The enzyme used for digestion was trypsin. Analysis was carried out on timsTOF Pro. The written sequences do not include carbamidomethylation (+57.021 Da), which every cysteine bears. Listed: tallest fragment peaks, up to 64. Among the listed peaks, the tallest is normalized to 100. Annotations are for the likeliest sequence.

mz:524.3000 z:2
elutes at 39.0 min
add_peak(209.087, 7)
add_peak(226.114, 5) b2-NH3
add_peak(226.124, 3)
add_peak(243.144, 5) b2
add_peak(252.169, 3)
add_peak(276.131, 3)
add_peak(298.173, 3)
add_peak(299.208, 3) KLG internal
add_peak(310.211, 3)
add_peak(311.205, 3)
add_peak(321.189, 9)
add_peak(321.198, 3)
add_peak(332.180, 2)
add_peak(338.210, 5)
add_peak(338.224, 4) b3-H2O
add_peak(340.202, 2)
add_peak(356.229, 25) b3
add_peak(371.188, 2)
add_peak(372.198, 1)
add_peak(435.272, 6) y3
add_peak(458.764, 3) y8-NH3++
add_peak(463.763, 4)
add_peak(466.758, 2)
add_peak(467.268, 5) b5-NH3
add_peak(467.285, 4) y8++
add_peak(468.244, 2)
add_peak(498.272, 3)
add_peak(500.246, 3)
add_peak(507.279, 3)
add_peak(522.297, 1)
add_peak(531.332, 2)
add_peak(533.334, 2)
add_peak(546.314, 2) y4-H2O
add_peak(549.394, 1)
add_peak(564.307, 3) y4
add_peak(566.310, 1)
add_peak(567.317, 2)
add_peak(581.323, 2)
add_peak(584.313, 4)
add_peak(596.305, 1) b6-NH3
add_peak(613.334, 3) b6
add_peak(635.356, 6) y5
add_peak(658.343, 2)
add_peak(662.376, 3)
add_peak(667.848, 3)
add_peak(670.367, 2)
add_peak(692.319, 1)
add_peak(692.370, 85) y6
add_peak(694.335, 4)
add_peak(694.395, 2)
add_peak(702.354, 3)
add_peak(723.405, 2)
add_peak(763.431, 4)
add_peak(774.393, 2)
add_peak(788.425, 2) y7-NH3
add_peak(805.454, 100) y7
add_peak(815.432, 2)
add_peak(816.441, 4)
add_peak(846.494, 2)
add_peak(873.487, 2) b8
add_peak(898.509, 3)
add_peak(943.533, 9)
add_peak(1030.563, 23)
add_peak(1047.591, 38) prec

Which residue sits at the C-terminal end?
R, that is, arginine.

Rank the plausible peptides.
{"NKLGAELFR": 0.99}